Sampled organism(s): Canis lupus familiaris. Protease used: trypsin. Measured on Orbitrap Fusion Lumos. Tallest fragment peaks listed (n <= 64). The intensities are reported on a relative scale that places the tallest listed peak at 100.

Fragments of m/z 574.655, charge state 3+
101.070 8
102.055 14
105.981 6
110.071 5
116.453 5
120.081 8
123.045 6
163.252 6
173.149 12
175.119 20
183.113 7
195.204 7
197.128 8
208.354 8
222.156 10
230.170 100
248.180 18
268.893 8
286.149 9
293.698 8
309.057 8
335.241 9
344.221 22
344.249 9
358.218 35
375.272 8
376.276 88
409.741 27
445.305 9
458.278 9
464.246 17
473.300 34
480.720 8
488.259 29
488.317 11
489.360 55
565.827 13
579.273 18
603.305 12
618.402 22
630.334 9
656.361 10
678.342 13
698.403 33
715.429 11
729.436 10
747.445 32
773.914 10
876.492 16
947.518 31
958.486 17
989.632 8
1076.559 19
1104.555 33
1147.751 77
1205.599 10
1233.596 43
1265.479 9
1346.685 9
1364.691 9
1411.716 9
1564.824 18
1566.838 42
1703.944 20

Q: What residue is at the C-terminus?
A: That is lysine (K).

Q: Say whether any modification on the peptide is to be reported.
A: Yes, the peptide has a TMT 6/10/11-plex tag on the N-terminus and a TMT 6/10/11-plex tag on K10.

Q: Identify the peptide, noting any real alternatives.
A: (+229.16)-RISEMEEELK(+229.16)
Conf.: 99%

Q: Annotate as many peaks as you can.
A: 376.276 (y1); 489.360 (y2); 618.402 (y3); 747.445 (y4); 876.492 (y5); 293.698 (b3^2+); 715.429 (b4); 358.218 (b4^2+); 488.259 (b6^2+); 1104.555 (b7); 1233.596 (b8); 1346.685 (b9); 729.436 (y4-18); 1205.599 (y8-18); 603.305 (y8-18^2+); 698.403 (b4-17); 958.486 (b6-17); 1076.559 (a7); 102.055 (immonium E); 230.170 (intact tag)

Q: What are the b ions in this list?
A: b3, b4, b6, b7, b8 and b9.

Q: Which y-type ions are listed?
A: y1, y2, y3, y4 and y5.